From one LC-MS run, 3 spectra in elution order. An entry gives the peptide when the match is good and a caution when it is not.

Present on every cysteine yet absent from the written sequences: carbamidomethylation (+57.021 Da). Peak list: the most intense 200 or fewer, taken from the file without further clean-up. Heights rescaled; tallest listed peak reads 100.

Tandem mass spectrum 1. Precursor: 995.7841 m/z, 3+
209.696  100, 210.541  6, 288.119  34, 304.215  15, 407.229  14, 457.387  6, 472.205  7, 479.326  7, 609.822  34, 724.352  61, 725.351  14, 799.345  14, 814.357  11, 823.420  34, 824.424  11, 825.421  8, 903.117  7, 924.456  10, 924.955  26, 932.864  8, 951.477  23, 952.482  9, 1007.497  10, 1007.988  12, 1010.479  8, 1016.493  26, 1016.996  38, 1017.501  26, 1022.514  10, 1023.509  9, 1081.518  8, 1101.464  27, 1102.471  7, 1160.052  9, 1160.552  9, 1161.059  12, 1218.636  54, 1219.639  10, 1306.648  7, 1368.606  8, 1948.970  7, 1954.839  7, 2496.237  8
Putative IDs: not identified

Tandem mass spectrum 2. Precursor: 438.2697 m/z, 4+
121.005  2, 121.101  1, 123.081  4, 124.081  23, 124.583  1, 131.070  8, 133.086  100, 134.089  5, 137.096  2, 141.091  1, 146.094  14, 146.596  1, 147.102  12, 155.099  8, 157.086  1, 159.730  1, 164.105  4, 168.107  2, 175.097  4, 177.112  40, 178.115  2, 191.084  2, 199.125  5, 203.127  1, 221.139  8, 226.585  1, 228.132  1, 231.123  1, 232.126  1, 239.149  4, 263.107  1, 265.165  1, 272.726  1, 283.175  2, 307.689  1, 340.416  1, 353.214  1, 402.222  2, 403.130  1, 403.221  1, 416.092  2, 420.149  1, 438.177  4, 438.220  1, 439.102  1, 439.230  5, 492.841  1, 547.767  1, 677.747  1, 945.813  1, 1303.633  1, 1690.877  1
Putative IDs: no confident match

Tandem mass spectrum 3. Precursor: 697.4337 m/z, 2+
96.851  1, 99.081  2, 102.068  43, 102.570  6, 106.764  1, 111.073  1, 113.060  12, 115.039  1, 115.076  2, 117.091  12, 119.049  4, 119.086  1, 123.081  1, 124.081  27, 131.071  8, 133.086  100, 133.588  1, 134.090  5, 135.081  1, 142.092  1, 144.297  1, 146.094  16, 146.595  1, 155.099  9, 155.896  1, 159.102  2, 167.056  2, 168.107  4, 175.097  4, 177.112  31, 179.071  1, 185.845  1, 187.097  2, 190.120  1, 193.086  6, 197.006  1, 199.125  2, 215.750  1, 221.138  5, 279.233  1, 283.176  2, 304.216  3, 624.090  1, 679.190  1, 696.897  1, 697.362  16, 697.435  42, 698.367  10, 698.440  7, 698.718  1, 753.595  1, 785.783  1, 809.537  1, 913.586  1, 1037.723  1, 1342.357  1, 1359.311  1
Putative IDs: no reliable match

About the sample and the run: Taxonomy: Synechocystis sp. PCC 6803 substr. GT-I. Sample details: strain: PCC 6803 substrain GT-I; material: cells; medium: BG-11; setting: turbidostat photobioreactor, artificial day-night light regime, 7% CO2. The proteins had been digested by trypsin. Recorded with HCD fragmentation (instrument: Q Exactive HF).